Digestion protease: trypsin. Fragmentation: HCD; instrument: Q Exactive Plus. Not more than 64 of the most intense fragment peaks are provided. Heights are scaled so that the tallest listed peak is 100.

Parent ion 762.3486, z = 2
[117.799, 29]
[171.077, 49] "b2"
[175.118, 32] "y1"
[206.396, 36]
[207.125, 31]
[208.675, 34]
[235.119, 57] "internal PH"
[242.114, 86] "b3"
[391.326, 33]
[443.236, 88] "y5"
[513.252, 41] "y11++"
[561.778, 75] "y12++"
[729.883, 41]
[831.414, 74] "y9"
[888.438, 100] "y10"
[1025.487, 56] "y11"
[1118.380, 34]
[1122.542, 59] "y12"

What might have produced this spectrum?
(ac)-AGAC(cam)PHGPGPHGPGGR (99%)